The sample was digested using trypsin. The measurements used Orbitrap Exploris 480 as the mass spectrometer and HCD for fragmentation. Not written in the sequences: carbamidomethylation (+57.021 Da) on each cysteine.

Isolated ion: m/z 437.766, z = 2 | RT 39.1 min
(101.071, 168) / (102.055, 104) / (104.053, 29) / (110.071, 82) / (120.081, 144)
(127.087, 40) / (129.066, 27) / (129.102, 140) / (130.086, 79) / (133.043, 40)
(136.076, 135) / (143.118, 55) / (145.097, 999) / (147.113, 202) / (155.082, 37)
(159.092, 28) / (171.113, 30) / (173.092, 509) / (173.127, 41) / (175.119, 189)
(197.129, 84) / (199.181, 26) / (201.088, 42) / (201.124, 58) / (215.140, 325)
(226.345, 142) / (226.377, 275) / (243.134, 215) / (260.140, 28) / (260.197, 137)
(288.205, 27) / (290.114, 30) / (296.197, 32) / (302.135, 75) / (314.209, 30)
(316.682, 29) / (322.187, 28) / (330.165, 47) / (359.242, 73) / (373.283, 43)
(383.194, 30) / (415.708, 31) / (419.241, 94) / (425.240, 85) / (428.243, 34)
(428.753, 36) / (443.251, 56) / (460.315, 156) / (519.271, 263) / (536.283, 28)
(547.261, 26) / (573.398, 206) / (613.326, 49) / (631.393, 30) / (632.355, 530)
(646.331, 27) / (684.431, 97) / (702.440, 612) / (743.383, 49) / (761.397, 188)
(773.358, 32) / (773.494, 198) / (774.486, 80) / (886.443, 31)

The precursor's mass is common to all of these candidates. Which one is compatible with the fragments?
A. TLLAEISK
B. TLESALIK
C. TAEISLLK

Candidate C. Per candidate, the matched b and y ions number 2 for A, 4 for B and 8 for C.

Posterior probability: 99%
Identified fragments: 147.113: y1, 260.197: y2, 373.283: y3, 460.315: y4, 573.398: y5, 702.440: y6, 173.092: b2, 302.135: b3, 129.102: y1-H2O, 130.086: y1-NH3, 684.431: y6-H2O, 155.082: b2-H2O, 145.097: a2, 173.127: internal-IS-CO, 201.088: internal-AE, 201.124: internal-IS, 215.140: internal-EI-CO, 243.134: internal-EI, 296.197: internal-ISL-H2O, 314.209: internal-ISL, 330.165: internal-EIS, 443.251: internal-EISL, 102.055: immonium E